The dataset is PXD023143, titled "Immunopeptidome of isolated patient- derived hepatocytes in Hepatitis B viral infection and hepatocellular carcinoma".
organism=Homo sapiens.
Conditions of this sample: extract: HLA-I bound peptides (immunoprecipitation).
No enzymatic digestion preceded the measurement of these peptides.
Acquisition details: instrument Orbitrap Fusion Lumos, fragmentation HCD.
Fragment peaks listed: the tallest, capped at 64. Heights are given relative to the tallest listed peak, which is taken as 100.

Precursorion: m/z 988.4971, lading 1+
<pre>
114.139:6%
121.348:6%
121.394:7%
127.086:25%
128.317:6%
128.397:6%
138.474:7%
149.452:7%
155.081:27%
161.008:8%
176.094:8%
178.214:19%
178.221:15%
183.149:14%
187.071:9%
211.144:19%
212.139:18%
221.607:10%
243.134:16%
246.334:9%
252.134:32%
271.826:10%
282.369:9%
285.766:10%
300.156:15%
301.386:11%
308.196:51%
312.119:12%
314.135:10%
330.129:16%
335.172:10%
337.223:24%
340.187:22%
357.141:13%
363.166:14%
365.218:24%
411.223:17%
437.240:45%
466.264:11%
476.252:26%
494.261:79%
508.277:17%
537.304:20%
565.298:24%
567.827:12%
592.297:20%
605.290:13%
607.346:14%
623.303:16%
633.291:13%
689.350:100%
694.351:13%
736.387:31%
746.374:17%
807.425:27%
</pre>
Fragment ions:
592.30  y5+
689.35  y6+
746.37  y7+
243.13  b2+
300.16  b3+
494.26  b5+
607.35  b6+
736.39  b7+
807.43  b8+
476.25  b5-H2O+
466.26  a5+
252.13  internal-GPP
308.20  internal-PPL
340.19  internal-PLE
365.22  internal-GPPL
411.22  internal-PLEA
437.24  internal-PPLE
508.28  internal-PPLEA
Candidate sequences:
* LEGPPLEAY | 0.99
Chemical formula: C46H69N9O15
Monoisotopic mass: 987.4913 Da
Bond coverage: 7 of 8